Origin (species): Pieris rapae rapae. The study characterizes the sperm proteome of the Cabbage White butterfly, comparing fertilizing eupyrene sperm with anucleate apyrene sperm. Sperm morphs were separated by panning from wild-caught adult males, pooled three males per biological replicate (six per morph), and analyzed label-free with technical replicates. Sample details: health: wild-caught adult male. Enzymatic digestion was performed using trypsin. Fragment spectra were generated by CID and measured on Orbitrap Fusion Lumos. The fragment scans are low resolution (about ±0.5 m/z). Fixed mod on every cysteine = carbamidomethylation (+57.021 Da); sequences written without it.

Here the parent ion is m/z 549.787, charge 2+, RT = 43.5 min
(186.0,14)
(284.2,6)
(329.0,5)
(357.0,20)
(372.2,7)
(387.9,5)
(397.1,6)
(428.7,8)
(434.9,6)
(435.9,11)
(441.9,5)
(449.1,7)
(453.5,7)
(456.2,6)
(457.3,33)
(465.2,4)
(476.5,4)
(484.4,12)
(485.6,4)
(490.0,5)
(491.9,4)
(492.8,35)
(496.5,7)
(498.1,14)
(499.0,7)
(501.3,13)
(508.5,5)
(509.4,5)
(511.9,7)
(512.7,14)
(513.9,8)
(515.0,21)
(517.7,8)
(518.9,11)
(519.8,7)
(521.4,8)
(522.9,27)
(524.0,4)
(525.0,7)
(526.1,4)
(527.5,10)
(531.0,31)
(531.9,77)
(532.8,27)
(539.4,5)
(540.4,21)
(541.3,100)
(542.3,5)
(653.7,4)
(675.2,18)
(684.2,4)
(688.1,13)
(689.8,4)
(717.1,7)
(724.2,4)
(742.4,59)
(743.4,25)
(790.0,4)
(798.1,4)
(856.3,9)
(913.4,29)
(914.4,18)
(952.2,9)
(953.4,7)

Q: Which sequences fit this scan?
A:
* NAGNPFTIHK, 99%

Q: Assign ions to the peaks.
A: 742.4 y6; 492.8 y9 2+; 457.3 y8 2+; 913.4 y8; 743.4 y6 iso1; 357.0 b4; 914.4 y8 iso1; 498.1 y4; 186.0 b2; 856.3 y7; 952.2 b9; 428.7 y7 2+; 397.1 y3; 329.0 a4; 724.2 y6-H2O; 684.2 b7-H2O

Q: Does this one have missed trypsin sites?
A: No missed sites.

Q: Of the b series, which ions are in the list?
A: b2, b4 and b9.

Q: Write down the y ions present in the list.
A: y3, y4, y6, y7, y8 and y9.